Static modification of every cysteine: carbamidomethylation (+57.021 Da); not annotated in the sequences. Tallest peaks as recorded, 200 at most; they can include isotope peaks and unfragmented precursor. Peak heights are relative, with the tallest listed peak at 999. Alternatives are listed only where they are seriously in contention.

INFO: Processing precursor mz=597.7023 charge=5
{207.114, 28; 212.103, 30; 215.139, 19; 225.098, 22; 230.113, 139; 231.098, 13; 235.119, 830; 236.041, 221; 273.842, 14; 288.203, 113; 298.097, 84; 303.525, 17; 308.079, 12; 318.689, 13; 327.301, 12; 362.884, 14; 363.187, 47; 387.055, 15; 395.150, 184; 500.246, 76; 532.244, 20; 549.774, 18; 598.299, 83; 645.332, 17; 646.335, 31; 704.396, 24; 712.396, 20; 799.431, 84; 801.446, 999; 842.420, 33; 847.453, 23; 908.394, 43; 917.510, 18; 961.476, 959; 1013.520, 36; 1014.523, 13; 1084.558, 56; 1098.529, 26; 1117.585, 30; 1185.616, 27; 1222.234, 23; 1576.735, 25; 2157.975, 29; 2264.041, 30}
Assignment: TQSTQTILEERPMFHTADVSVIHSEK
Assignment confidence: probable, 90%
PTMs: none
Elemental formula: C128H206N36O44S
Theoretical neutral mass: 2983.4709 Da
Intensity explained: 12%
Backbone bonds with an ion: 8 of 25
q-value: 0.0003
Species: Schistosoma mansoni
Residues whose order the peaks leave open: T1-Q2, S3-H15, D18-V19, V21-I22, S24-K26
Explained peaks: 363.187 y3, 500.246 y4, 712.396 y6, 799.431 y7, 1013.520 y9, 1084.558 y10, 1185.616 y11, 230.113 b2, 212.103 b2-H2O, 1014.523 y9 iso1

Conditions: Sample species: Schistosoma mansoni. Recorded for this sample: material: esophageal fragment; time: adult, 45 days after mouse infection. Proteolysis: trypsin.